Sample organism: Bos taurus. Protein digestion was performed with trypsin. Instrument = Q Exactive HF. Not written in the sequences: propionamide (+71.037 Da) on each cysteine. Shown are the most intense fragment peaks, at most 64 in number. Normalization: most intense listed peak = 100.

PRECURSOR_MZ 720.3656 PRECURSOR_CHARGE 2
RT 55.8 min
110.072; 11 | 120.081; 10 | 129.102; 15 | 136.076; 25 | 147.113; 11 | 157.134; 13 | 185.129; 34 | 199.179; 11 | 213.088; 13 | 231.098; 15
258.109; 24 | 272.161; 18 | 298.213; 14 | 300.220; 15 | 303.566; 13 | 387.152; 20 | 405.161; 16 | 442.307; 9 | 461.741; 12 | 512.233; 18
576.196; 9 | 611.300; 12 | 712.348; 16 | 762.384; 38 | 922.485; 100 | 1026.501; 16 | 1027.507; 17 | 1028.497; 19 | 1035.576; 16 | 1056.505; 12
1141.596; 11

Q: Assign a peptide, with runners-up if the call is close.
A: SSTELPLTVSYDK - 99%

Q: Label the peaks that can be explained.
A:
y1-H2O+	129.102
immonium Y	136.076
y1+	147.113
int TE-H2O	213.088
int TE	231.098
b3-H2O+	258.109
b4-H2O+	387.152
b4+	405.161
y8++	461.741
y4+	512.233
y5+	611.300
y6+	712.348
y8+	922.485
y9+	1035.576

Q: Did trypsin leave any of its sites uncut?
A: There are none.

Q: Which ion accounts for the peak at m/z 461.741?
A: Peak at m/z 461.741, assigned y8++: the last 8 residues (PLTVSYDK), charge 2+.

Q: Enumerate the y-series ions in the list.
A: y1, y4, y5, y6, y8 and y9.

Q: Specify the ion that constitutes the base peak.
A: m/z 922.485 is y8+: the last 8 residues (PLTVSYDK), charge 1+.